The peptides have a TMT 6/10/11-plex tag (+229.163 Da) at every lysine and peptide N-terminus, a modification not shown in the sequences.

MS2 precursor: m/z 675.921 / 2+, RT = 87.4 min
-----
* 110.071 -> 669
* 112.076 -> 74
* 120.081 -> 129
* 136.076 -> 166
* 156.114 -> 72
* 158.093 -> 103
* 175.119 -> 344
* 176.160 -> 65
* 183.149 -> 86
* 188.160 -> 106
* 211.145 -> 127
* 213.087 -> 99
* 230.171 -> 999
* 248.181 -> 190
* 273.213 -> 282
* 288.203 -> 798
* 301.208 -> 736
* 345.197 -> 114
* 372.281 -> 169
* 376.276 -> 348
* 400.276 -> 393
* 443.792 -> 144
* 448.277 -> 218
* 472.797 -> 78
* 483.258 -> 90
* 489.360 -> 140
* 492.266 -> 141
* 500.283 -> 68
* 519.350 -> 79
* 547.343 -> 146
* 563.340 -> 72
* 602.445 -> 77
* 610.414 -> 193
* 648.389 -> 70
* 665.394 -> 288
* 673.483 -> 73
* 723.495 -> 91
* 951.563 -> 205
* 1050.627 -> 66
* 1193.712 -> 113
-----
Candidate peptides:
1. AVPLIQPDLR (confidence 99%)
Modifications: only the fixed ones | Formula: C59[13C]4H108N15[15N]O16 | Monoisotopic mass: 1349.8234 Da | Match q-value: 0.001
Fragment annotation:
- tag ion, 230.171
- y2, 288.203
- b1, 301.208
- b2, 400.276
- y1, 175.119
- a1, 273.213
- y8, 951.563
- b4, 610.414
- a2, 372.281
- internal-PL, 211.145
- y1-NH3, 158.093
- internal-PD, 213.087
- b5, 723.495
- y4-NH3, 483.258
- internal-PL-CO, 183.149
- y4, 500.283
- y9, 1050.627

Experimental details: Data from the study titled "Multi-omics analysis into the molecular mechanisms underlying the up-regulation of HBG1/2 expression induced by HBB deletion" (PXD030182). The material is from Homo sapiens. Sample conditions: strain: HUDEP2; material: cells; mixed conditions: wild type and HBB knockout. Protein digestion was performed with trypsin. Acquisition details: instrument LTQ Orbitrap, fragmentation HCD.